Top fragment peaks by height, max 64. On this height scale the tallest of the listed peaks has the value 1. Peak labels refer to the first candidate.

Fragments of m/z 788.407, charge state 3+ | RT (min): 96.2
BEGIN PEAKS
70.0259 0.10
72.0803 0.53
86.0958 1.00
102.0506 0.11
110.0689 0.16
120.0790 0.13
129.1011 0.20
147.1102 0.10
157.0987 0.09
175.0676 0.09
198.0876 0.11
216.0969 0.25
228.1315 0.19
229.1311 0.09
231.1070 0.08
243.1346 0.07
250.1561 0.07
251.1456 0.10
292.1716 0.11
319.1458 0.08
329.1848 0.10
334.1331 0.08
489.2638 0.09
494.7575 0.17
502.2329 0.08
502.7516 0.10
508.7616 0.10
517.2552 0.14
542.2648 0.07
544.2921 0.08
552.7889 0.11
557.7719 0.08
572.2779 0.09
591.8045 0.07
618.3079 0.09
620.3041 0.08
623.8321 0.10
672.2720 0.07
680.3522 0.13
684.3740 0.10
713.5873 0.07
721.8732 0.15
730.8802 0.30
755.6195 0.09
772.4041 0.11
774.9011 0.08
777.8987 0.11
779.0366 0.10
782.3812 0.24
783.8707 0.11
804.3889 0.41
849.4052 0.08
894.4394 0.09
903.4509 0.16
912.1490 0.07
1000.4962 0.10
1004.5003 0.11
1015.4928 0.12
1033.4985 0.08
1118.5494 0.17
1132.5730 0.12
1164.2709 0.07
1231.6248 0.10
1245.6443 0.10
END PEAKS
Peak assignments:
147.11	y1 +K
489.26	y4 +DNL
618.31	y5 +E
804.39	y6 +W
903.45	y7 +V
1004.50	y8 +T
502.75	y8++
1118.55	y9 +N
1231.62	y10 +L
292.17	b5++
684.37	b6 +T
1033.50	b9 +FDS
517.26	b9++
1132.57	b10 +V
1245.64	b11 +L
680.35	b12++ +N
730.88	b13++ +T
129.10	y1-H2O
120.08	b2-NH3++
1015.49	b9-H2O
721.87	b13-H2O++
198.09	internal NT-H2O
216.10	internal NT
228.13	internal LN
72.08	imm. V
86.10	imm. L/I
Top candidate: VRVNNTFDSVLNTVWEDNLK
Probability correct: 99%
PTMs: none
Formula: C104H163N29O34
Explained intensity: 59%
From protein: A-type ATP synthase subunit E (atpE, I3R1C8)
Residues: 165-184

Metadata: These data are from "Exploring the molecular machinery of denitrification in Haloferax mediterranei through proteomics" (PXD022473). Sampled organism(s): Haloferax mediterranei ATCC 33500. The sample: strain: R-4 (ATCC 33500); material: membrane fraction (detergent micelles); genotype: wild type; treatment: anaerobic with 50 mM nitrate (denitrifying); time: 6 days anaerobic incubation; medium: 20% salt water with 0.5% yeast extract; extract: Triton X-100 solubilised membrane proteins; method: reversed-phase peptide LC, positive ESI QTOF, Auto MS/MS. Proteolysis: trypsin. Acquired with CID fragmentation.